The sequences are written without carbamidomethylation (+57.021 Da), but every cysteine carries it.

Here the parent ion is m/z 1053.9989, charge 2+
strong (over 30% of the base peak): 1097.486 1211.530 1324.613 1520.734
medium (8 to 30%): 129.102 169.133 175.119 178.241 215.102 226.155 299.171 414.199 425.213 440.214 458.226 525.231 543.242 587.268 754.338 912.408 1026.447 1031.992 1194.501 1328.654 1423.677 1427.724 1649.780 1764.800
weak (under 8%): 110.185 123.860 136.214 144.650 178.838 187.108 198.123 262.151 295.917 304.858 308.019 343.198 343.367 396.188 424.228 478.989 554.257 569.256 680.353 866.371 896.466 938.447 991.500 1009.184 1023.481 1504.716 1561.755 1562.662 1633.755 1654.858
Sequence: (+26)-TSKDEPVINANGTAEEYSR (0.90)
Modified residues: an acetaldehyde adduct on the N-terminus; Calculated mass: 2105.9865 Da; Share of listed intensity explained: 63%; Bonds covered: 15 of 18; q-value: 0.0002; Neutral mass: 2105.983 Da; Residues the ladder does not order: T1-S2, G12-T13, A14-E15
Annotated peaks: y14 = 1520.734, y11 = 1211.530, y12 = 1324.613, y10 = 1097.486, b5 = 587.268, y15 = 1649.780, b4 = 458.226, y9 = 1026.447, y16 = 1764.800, y6 = 754.338, y8 = 912.408, int INA = 299.171, y11-NH3 = 1194.501, y1 = 175.119, y13 = 1423.677, y3 = 425.213, b2 = 215.102, b4-H2O = 440.214, b5-H2O = 569.256, b8 = 896.466, a2 = 187.108, b3 = 343.198, y4 = 554.257, y2 = 262.151, y17-NH3++ = 938.447

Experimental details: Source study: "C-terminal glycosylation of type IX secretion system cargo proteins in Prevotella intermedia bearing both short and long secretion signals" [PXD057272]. Taxon: Prevotella intermedia ATCC 25611 = DSM 20706. Experimental condition: strain: ATCC 25611; medium: brain-heart infusion and tryptic soy broth with hemin, vitamin K and cysteine; time: 24 h growth. Digestion of the proteins employed trypsin. The data come from Orbitrap Fusion Lumos.